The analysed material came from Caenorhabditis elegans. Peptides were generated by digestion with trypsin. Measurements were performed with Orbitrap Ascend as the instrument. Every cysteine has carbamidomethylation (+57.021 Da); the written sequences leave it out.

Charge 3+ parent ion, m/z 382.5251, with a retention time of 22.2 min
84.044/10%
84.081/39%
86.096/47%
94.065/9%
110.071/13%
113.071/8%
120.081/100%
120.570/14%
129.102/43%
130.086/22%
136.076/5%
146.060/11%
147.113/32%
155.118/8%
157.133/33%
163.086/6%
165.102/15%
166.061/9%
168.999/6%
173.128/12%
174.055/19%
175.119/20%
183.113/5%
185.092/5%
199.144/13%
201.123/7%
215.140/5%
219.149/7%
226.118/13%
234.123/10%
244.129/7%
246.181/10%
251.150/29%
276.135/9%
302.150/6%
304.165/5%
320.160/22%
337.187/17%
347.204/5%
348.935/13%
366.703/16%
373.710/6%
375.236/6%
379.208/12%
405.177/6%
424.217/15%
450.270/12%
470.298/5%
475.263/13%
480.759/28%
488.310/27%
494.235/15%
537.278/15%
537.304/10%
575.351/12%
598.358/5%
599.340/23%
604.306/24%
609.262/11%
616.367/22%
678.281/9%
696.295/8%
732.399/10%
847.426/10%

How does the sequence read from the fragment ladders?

At charge 3+, a precursor m/z of 382.5251 gives a neutral mass of 1144.553 Da.

Here is the y series, read from the C-terminus and starting from water plus a proton (19.018):
y1 147.113: +128.095 = K
y2 337.187: +190.074 = W(+3.99)
y3 450.270: +113.083 = L/I
y4 537.304: +87.034 = S
End of the y ladder to MH+: 608.26 = a gap of unknown composition

b series from the N-terminal end, starting value H+ (1.007):
b2 251.150: +250.143 = a gap that may be H + L/I (this step gives no order)
b3 379.208: +128.058 = Q
b4 494.235: +115.027 = D
b5 609.262: +115.027 = D
b6 696.295: +87.033 = S
MH+ minus water minus the last b ion: 431.26 = a gap of unknown composition

Putting the steps together: <gap 250.143>QDDSLW(kyn)K. This is not a full sequence. Any L could be I.

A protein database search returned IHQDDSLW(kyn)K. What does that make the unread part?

- IH: calculated 250.143, observed 250.143
The peptide's calculated mass is 1144.551 Da.

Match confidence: 0.90
Marked peaks:
86.096,Imm-L/I
129.102,y1-H2O+
84.081,Imm-K-NH3
147.113,y1+
251.150,b2+
130.086,y1-NH3+
320.160,y2-NH3+
337.187,y2+
494.235,b4+
110.071,Imm-H
379.208,b3+
450.270,y3+
609.262,b5+
537.304,y4+
84.044,Imm-Q-NH3
678.281,b6-H2O+
696.295,b6+